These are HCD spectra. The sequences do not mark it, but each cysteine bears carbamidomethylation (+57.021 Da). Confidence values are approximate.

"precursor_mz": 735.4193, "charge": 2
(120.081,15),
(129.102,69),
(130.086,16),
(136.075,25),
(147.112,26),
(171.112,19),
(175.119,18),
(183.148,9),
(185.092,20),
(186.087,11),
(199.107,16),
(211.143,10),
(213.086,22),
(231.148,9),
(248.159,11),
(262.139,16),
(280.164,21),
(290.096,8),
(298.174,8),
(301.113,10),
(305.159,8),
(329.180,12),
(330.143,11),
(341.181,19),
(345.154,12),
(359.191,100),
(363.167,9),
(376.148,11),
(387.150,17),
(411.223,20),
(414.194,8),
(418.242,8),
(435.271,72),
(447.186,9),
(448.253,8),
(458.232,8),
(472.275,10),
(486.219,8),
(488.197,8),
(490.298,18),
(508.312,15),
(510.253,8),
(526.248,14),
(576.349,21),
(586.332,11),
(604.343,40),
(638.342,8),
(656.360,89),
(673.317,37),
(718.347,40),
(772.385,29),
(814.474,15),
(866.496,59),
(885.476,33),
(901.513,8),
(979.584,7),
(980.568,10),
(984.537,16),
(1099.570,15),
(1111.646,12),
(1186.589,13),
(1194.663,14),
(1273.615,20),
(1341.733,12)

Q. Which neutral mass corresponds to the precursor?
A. Take the m/z, subtract 1.00728, multiply what remains by 2, and you get 1468.824 Da.

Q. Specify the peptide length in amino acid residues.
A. Its length is 14 residues.

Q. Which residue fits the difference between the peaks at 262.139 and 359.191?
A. They sit 97.052 apart, and that matches proline (P) (residue mass 97.053).

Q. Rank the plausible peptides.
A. KFGSAIPIPSLPDK
Certainty: 99%

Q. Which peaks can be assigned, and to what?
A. y1+ +K at 147.112, y2+ +D at 262.139, y3+ +P at 359.191, y4+ +L at 472.275, y6+ +PS at 656.360, y8+ +PI at 866.496, y9+ +I at 979.584, y9++ at 490.298, y12+ +GSA at 1194.663, y13+ +F at 1341.733, b6+ at 604.343, b8+ +PI at 814.474, b11+ +PSL at 1111.646, y1-H2O+ at 129.102, y1-NH3+ at 130.086, y3-H2O+ at 341.181, y6-H2O+ at 638.342, b6-H2O+ at 586.332, a6+ at 576.349, int. IPS-H2O at 280.164, int. IPS at 298.174, int. GSAI at 329.180, int. FGSA at 363.167, int. PIPSL at 508.312, int. PSLPD at 510.253, F immonium at 120.081

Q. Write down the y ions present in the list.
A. y1, y2, y3, y4, y6, y8, y9, y12 and y13.

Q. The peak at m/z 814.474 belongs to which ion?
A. m/z 814.474 corresponds to b8+, i.e. the first 8 residues (KFGSAIPI), charge 1+.